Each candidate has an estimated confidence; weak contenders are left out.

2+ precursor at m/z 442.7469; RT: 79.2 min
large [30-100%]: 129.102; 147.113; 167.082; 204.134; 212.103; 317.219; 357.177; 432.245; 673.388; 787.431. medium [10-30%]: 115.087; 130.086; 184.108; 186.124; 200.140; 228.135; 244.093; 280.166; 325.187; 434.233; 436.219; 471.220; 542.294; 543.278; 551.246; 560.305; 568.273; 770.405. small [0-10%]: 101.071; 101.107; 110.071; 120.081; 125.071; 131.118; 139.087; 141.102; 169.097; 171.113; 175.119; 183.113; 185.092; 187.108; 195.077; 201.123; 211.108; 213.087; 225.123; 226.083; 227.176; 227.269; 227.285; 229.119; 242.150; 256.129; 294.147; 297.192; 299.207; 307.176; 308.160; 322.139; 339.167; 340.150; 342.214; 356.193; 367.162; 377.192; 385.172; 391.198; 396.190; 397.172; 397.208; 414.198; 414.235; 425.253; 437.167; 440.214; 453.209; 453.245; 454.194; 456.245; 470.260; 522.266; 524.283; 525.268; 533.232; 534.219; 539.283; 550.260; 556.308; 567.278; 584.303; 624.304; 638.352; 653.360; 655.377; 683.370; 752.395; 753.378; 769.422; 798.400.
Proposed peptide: NLPQDGIK 85% / NLPQDIGK 10%
PTMs: none; Precursor mass error: +3.3 ppm; Share of listed intensity explained: 39%; Cleavages seen: 5 of 7
Explained peaks (top candidate): Q immonium at 101.071; K immonium at 101.107; y1-H2O at 129.102; y1-NH3 at 130.086; y1 at 147.113; a2 at 200.140; b2-NH3 at 211.108; b2 at 228.135; a3 at 297.192; y3-H2O at 299.207; b3-H2O at 307.176; b3-NH3 at 308.160; y3 at 317.219; b3 at 325.187; internal-QDGI at 414.198; y4-H2O at 414.235; a4 at 425.253; y4 at 432.245; prec-NH3++ at 434.233; b4-NH3 at 436.219; b4 at 453.245; y5-H2O at 542.294; y5-NH3 at 543.278; b5-H2O at 550.260; b5-NH3 at 551.246; y5 at 560.305; b5 at 568.273

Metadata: Enzyme used for proteolysis: trypsin. Note that fragmentation was by HCD.